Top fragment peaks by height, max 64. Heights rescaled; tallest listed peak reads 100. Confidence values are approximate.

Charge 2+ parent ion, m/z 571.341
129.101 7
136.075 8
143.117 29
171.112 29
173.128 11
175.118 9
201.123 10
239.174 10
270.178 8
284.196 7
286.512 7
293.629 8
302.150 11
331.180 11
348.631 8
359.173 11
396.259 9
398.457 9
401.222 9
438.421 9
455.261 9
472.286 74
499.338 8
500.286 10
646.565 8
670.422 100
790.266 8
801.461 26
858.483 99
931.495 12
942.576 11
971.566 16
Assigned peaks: {"143.117": "a2", "171.112": "b2", "173.128": "SL-CO internal", "175.118": "y1", "201.123": "SL internal", "284.196": "b3", "302.150": "LGM internal", "401.222": "LGMV internal", "455.261": "y4-NH3", "472.286": "y4", "670.422": "y6", "801.461": "y7", "858.483": "y8", "971.566": "y9"}
Proposed peptide: GLLGMVVPSLR, probability 0.99
Chemical formula: C51H92N14O13S
Intensity explained: 73%
Backbone bonds with an ion: 6 of 10
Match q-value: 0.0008

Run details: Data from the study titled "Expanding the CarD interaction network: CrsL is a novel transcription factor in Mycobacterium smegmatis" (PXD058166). Material from Mycolicibacterium smegmatis was analysed. Protease for the digest: trypsin. Instrument used: Orbitrap Fusion Lumos. Fragmentation used: HCD.